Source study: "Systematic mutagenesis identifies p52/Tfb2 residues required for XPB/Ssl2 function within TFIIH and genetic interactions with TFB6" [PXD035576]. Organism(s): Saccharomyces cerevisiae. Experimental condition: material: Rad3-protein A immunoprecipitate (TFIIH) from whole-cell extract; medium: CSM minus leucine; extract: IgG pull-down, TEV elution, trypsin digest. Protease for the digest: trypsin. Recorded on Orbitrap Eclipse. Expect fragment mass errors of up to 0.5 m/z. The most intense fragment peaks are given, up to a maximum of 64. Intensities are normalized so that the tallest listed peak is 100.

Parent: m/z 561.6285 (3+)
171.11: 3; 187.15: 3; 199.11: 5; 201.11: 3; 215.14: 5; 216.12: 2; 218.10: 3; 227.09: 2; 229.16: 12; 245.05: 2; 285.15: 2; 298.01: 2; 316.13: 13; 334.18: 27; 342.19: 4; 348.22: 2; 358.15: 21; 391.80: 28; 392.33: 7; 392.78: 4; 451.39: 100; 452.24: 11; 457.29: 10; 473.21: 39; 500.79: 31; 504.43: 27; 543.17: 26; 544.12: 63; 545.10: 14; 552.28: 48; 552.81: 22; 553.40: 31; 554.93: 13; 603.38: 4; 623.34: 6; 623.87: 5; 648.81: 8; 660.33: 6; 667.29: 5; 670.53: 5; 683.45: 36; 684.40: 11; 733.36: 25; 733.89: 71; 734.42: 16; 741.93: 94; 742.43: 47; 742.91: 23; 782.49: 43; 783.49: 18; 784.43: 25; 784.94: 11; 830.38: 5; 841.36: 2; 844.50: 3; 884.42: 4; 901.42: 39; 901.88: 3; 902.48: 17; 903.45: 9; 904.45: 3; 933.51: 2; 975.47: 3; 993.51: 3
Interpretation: LDLNQVVPNNEVSNK, probability 0.99
Modified residues: none
Formula: C71H119N21O26
Calculated mass: 1681.8635 Da
Mass error: +0.1 ppm
Matched intensity: 30%
Backbone bonds with an ion: 6 of 14
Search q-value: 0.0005
From protein: General transcription and DNA repair factor IIH subunit TFB1 (TFB1, P32776)
Residues: 484-498
Taxon: Saccharomyces cerevisiae
Stretches of unproven order: L1-D2, N4-V6, P8-N9, N10-V12, S13-K15
Peak labels:
y(3)+ 348.22
y(8)+ 901.42
y(8)++ 451.39
y(9)++ 500.79
b(2)+ 229.16
b(3)+ 342.19
b(6)+ 683.45
b(7)+ 782.49
b(7)++ 391.80
b(9)+ 993.51
y(8)-NH3+ 884.42
b(9)-H2O+ 975.47
a(2)+ 201.11
b(6)+ iso1 684.40
b(7)+ iso1 783.49